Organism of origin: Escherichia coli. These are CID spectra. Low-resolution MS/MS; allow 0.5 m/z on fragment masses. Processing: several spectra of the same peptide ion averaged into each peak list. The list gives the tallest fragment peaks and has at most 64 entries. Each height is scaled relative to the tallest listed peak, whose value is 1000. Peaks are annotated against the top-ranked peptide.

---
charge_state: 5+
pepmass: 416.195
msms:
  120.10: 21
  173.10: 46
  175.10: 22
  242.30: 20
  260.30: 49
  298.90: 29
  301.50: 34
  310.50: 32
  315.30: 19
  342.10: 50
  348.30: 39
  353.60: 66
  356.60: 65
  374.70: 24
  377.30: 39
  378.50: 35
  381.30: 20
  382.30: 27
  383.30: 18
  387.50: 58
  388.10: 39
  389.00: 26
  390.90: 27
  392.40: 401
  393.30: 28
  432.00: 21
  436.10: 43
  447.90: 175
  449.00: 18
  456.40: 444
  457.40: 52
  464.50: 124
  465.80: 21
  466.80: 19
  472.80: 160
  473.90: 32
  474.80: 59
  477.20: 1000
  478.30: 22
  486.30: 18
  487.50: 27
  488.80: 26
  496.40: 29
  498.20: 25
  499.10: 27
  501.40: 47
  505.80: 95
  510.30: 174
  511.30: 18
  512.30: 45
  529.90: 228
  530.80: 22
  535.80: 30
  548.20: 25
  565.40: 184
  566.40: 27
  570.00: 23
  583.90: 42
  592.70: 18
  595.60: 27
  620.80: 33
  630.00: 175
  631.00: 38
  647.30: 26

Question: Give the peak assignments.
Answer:
* 175.10 = y1 +R
* 565.40 = y4 +HRP
* 392.40 = y6²⁺ +AF
* 456.40 = y7²⁺ +Q
* 529.90 = y8²⁺ +F
* 630.00 = y10²⁺ +EA
* 173.10 = b2 +GD
* 510.30 = b9²⁺
* 120.10 = imm F
* 566.40 = y4 iso1

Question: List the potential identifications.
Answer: GDYHC[Carbamidomethyl]SVEAFQAFHRPR (0.99)

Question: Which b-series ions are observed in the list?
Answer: b2 and b9.

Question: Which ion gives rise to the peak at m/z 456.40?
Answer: The peak at m/z 456.40 is y7²⁺: the last 7 residues (QAFHRPR), charge 2+.

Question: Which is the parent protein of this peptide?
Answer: Homocysteine S-methyltransferase (mmuM, Q47690), residues 137 to 153.

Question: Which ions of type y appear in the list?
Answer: y1, y4, y6, y7, y8 and y10.